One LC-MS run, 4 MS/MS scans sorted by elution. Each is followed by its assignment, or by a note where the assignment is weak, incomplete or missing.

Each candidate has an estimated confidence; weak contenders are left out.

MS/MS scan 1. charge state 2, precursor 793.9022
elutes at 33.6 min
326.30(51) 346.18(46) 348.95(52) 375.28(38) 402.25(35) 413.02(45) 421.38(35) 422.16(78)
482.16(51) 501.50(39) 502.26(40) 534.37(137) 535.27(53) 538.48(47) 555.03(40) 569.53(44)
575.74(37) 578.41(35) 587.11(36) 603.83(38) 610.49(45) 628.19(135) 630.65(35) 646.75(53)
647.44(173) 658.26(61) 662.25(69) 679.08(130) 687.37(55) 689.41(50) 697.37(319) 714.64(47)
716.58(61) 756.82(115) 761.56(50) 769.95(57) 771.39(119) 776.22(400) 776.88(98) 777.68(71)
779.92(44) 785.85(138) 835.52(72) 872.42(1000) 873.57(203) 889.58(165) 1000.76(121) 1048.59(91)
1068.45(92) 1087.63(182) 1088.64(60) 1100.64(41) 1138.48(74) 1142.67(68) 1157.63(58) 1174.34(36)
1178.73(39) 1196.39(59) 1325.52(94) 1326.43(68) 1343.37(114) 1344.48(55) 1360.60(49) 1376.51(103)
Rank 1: PIDSSSQPQQQFPK (near certain)
Bonds covered: 10 of 13 | Protein: Zinc finger protein 185 (ZNF185, O15231) | Observed mass: 1585.790 Da
Annotation:
- b(3), 326.30
- b(4), 413.02
- b(5)-H2O, 482.16
- y(4)-NH3, 502.26
- b(6), 587.11
- y(5), 647.44
- a(7), 687.37
- b(7)-H2O, 697.37
- p-NH3++, 785.85
- y(7), 872.42
- y(7) 13C, 873.57
- y(8), 1000.76
- b(10), 1068.45
- y(9), 1087.63
- y(9) 13C, 1088.64
- y(10)-NH3, 1157.63
- b(11), 1196.39
- b(12)-H2O, 1325.52
- b(12), 1343.37
- b(12) 13C, 1344.48
- y(12), 1376.51

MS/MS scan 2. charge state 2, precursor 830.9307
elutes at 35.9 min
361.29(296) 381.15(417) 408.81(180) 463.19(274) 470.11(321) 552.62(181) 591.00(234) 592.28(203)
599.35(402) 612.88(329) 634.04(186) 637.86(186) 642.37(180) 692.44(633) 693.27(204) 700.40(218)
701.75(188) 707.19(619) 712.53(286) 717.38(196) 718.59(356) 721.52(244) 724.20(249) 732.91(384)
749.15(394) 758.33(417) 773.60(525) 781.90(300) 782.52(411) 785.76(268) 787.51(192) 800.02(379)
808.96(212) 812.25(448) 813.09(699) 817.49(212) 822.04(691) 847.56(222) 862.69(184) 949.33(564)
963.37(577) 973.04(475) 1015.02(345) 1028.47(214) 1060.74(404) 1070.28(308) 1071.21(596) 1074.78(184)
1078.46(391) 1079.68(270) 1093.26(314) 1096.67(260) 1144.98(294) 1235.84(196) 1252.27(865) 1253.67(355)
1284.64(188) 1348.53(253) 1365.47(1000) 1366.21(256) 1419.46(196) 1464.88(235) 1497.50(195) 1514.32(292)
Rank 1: PVVIC[+71.0371]DKEDTETIK (very likely)
Protein: Glutamine--fructose-6-phosphate aminotransferase [isomerizing] 1 (GFPT1, Q06210) | Observed mass: 1659.847 Da
Annotation:
- y(3), 361.29
- y(5), 591.00
- y(12)++, 732.91
- y(13)++, 782.52
- p-H2O++, 822.04
- y(8), 963.37
- b(9), 1070.28
- y(9), 1078.46
- y(10), 1252.27
- y(11)-NH3, 1348.53
- y(11), 1365.47
- b(13)-NH3, 1497.50

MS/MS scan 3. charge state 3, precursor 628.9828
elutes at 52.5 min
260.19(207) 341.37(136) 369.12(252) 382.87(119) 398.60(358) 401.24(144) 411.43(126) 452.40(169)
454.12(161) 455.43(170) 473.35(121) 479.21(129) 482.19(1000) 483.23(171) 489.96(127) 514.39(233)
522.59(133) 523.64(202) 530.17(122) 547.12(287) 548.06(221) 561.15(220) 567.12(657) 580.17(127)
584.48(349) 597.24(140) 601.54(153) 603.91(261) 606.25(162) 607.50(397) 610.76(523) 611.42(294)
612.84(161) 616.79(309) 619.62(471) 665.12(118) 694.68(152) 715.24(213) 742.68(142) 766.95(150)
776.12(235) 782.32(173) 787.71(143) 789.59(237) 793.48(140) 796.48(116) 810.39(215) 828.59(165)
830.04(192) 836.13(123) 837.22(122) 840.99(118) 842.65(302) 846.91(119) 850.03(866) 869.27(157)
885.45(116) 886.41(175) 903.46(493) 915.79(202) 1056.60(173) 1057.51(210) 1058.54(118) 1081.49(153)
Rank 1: DLLGYLNGEASTSASIDR isolated at M+3 (toss-up)
Observed mass: 1883.927 Da (M+3 peak)
Annotation:
- y(9)++, 454.12
- y(11)++, 547.12
- y(5), 561.15
- b(11)++, 567.12
- y(14)++, 742.68
- b(7), 789.59

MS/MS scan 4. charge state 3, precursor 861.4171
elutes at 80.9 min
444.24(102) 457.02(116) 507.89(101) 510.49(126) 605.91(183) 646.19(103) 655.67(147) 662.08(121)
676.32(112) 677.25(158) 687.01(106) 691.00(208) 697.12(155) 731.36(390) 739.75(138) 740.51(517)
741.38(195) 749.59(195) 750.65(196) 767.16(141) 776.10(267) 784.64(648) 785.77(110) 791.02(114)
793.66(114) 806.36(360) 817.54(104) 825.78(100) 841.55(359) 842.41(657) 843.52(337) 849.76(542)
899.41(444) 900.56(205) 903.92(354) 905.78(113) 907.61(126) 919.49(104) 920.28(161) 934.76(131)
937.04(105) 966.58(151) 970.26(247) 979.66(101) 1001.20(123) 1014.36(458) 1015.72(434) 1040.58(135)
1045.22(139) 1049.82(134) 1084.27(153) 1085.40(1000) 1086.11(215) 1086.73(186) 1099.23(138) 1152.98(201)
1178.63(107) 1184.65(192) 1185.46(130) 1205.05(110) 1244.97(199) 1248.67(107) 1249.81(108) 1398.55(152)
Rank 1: IAQNDHDLGDMSTVADPSVISHLF (very likely)
Bonds covered: 9 of 23 | Protein: Acetyl-coenzyme A synthetase, cytoplasmic (ACSS2, Q9NR19) | Observed mass: 2581.229 Da
Annotation:
- y(9)++, 507.89
- b(11)++, 605.91
- y(13)++, 687.01
- b(14)-H2O++, 740.51
- b(14)++, 749.59
- b(15)++, 784.64
- b(23)+++, 806.36
- b(16)++, 842.41
- y(8), 899.41
- y(8) 13C, 900.56
- b(18)++, 934.76
- y(9), 1014.36
- b(20)++, 1040.58
- b(21)++, 1084.27
- y(10), 1085.40
- y(11), 1184.65
- y(11) 13C, 1185.46
- b(13), 1398.55

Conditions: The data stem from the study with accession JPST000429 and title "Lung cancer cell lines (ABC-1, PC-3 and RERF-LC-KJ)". Species sampled: Homo sapiens. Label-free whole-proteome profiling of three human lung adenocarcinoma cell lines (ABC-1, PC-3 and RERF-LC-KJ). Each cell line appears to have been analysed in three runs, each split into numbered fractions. Cleaved with trypsin. Tandem mass spectra were obtained on LTQ Orbitrap by means of CID fragmentation. Fragment masses are of low resolution, good to about 0.5 m/z.